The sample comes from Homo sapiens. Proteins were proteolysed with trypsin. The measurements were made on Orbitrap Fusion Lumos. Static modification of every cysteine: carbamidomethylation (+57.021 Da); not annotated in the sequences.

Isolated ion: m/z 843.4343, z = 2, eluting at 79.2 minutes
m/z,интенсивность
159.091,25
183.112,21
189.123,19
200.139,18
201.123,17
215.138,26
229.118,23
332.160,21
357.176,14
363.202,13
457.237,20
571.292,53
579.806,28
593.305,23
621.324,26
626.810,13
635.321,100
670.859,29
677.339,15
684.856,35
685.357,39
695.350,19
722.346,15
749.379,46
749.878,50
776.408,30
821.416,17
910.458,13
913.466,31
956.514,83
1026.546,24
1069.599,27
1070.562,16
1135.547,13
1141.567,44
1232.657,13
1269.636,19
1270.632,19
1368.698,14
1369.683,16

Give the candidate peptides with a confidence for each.
* KAYWQVHLDQVEVA (prob. 0.99)

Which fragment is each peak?
189.123 -> y2 | 910.458 -> y8 | 200.139 -> b2 | 363.202 -> b3 | 677.339 -> b5 | 776.408 -> b6 | 913.466 -> b7 | 457.237 -> b7^2 | 1026.546 -> b8 | 1141.567 -> b9 | 571.292 -> b9^2 | 1269.636 -> b10 | 635.321 -> b10^2 | 1368.698 -> b11 | 684.856 -> b11^2 | 749.379 -> b12^2 | 183.112 -> b2-NH3 | 626.810 -> b10-NH3^2 | 201.123 -> LD-CO internal | 229.118 -> LD internal | 357.176 -> LDQ internal | 159.091 -> W immonium | 685.357 -> b11^2 isotope | 749.878 -> b12^2 isotope | 1270.632 -> b10 isotope

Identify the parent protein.
Cathepsin D (CTSD, P07339), residues 267 to 280.

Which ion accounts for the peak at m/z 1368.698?
The ion at m/z 1368.698 is b11, corresponding to the first 11 residues (KAYWQVHLDQV), charge 1+.